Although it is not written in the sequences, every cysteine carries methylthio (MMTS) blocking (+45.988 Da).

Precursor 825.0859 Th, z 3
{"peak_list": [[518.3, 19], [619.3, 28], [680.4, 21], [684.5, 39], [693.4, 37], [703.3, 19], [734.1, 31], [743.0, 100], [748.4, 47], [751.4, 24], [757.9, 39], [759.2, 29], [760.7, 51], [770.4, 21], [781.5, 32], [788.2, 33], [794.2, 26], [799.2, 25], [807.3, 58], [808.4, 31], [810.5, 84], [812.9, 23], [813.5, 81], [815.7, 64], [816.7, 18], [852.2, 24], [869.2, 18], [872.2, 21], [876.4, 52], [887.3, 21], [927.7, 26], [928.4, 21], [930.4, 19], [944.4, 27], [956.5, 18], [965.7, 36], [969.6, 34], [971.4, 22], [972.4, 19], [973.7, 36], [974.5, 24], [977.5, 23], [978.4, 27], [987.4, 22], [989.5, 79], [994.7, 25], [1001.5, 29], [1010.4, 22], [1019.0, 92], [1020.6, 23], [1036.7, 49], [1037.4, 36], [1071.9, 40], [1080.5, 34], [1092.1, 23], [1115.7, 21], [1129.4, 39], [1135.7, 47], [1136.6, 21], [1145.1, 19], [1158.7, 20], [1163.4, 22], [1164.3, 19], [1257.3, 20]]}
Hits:
1. ALETENTQEIQQVLQETVQSGK, confident, 99%
PTMs: none
Error: +0.6 ppm
Bond coverage: 14 of 21
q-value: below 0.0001
Protein match: Cell surface glycoprotein 1 (BEMITA_LOCUS10486, A0A9P0CBH7)
Location: 1101-1122
Measured neutral mass: 2472.236 Da
Residues whose order the peaks leave open: A1-L2, T4-E5, N6-T7, E9-I10, V18-Q19, G21-K22
Peaks accounted for: 518.3 = y5+; 619.3 = y6+; 748.4 = y7+; 876.4 = y8+; 989.5 = y9+; 794.2 = y14++; 965.7 = y17++; 1080.5 = y19++; 1145.1 = y20++; 759.2 = b7+; 887.3 = b8+; 1129.4 = b10+; 693.4 = b12++; 743.0 = b13++; 799.2 = b14++; 928.4 = b16++; 978.4 = b17++; 1092.1 = b19++; 1135.7 = b20++; 971.4 = y9-H2O+; 684.5 = b12-H2O++; 734.1 = b13-H2O++; 969.6 = b17-H2O++; 1019.0 = b18-H2O++

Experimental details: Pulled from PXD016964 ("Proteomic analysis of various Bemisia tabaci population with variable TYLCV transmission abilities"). This one is from Bemisia tabaci. Whole-body proteomes of nine laboratory-reared whitefly populations from two cryptic species (MEAM1 and MED) differing in their ability to transmit Tomato yellow leaf curl virus were compared. The aim was to find insect and bacterial symbiont proteins associated with efficient virus transmission, with three biological and three technical replicates per population. Experimental condition: material: whole adult insects; medium: cotton seedlings. The sample was digested using trypsin. Data acquired on LTQ Orbitrap Velos. MS2 resolution: low (0.5 m/z tolerance).